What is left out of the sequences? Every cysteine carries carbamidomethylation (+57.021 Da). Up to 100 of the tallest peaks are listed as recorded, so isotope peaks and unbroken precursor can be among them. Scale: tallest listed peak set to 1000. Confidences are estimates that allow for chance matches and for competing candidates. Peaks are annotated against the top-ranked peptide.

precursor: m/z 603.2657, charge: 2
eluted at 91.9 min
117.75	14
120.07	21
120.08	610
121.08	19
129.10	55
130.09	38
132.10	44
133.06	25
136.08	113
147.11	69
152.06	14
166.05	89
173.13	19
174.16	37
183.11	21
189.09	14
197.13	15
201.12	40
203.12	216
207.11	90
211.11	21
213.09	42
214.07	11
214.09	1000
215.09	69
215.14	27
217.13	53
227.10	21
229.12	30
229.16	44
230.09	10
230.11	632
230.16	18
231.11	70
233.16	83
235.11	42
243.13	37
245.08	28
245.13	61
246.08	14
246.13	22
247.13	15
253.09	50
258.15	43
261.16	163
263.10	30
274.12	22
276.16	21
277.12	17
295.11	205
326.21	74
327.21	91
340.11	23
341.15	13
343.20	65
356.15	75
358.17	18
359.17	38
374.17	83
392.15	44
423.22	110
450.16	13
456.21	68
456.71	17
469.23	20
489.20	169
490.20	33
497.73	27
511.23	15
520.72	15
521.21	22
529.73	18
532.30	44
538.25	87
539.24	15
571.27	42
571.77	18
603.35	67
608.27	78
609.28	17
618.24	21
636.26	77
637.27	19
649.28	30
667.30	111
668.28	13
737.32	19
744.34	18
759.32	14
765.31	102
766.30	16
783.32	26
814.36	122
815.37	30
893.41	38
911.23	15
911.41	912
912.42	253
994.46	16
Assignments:
147.11: y1+ +K
276.16: y2+ +E
423.22: y3+ +F
538.25: y4+ +D
667.30: y5+ +E
814.36: y6+ +F
911.41: y7+ +P
456.21: y7++
529.73: y8++ +M[+15.9949]
295.11: b2+ +FM[+15.9949]
539.24: b4+ +PF
668.28: b5+ +E
129.10: y1-H2O+
130.09: y1-NH3+
258.15: y2-H2O+
649.28: y5-H2O+
893.41: y7-H2O+
994.46: y8-CH4SO+
497.73: y8-CH4SO++
520.72: y8-H2O++
231.11: b2-CH4SO+
571.27: prec-CH4SO++
374.17: internal PFE
392.15: internal FED
489.20: internal PFED
521.21: internal M[+15.9949]PFE
636.26: internal PFEDF
765.31: internal PFEDFE
120.08: Imm-F
121.08: Imm-F isotope
456.71: y7++ isotope
490.20: internal PFED isotope
571.77: prec-CH4SO++ isotope
637.27: internal PFEDF isotope
815.37: y6+ isotope
912.42: y7+ isotope
Suggested sequence: FM[+15.9949]PFEDFEK
Confidence: very high, 99%
PTMs: oxidation on M2; Chemical formula: C57H76N10O17S; Precursor error: +4.8 ppm; Protein's organism: Danio rerio; Precursor neutral mass: 1204.517 Da; Specificity: one end was not made by the enzyme; Order taken from the database: none

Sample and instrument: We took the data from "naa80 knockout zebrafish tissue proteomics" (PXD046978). Source organism: Danio rerio. Experimental condition: material: gut; genotype: wild type. Peptides were produced with trypsin as the protease. For these measurements the instrument was Orbitrap Exploris 480 and fragmentation was done by HCD.